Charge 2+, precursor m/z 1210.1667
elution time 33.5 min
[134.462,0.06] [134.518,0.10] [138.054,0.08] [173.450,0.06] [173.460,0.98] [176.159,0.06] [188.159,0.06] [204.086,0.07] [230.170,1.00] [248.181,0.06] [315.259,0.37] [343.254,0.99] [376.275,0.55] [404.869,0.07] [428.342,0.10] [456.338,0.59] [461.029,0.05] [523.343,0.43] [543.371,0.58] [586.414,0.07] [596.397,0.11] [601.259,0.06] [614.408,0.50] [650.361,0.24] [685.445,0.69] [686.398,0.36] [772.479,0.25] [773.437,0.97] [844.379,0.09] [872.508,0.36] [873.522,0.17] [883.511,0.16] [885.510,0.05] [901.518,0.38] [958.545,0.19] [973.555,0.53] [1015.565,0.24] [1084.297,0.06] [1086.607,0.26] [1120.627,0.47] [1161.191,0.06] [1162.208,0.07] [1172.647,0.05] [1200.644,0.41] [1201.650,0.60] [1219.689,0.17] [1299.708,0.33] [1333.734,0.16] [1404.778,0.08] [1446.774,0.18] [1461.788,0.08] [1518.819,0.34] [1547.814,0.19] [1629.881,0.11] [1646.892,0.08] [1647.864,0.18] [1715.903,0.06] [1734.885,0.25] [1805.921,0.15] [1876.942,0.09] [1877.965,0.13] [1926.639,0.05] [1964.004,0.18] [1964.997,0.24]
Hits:
1. [TMT6plex]-IISAASEGGANVFTVSYFK[TMT6plex], probability 0.99
Formula: C106[13C]8H177N23[15N]2O32 | Error: -0.5 ppm | Measured neutral mass: 2418.319 Da | Order not shown by the fragments: none
Matched peaks: 230.170 [tag ion]; 315.259 [a1]; 343.254 [b1]; 376.275 [y1]; 428.342 [a2]; 456.338 [b2]; 523.343 [y2]; 543.371 [b3]; 586.414 [a4]; 596.397 [b4-H2O]; 614.408 [b4]; 685.445 [b5]; 686.398 [y3]; 772.479 [b6]; 773.437 [y4]; 872.508 [y5]; 873.522 [a7]; 883.511 [b7-H2O]; 901.518 [b7]; 958.545 [b8]; 973.555 [y6]; 1015.565 [b9]; 1086.607 [b10]; 1120.627 [y7]; 1172.647 [a11]; 1200.644 [b11]; 1201.650 [p-NH3²⁺]; 1219.689 [y8]; 1299.708 [b12]; 1333.734 [y9]; 1404.778 [y10]; 1446.774 [b13]; 1461.788 [y11]; 1518.819 [y12]; 1547.814 [b14]; 1629.881 [b15-NH3]; 1646.892 [b15]; 1647.864 [y13]; 1715.903 [b16-H2O]; 1734.885 [y14]; 1805.921 [y15]; 1876.942 [y16]; 1964.004 [y17]; 1964.997 [y17 M+1]

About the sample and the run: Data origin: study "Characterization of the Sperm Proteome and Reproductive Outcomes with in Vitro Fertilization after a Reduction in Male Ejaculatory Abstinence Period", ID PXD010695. The sample was obtained from Homo sapiens. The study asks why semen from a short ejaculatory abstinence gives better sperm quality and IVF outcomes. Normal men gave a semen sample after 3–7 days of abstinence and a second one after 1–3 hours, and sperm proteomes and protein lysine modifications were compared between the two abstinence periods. Recorded for this sample: material: sperm from semen; clinical group: normal. Enzymatic digestion was performed using trypsin. Run on Orbitrap Fusion, fragmented with HCD.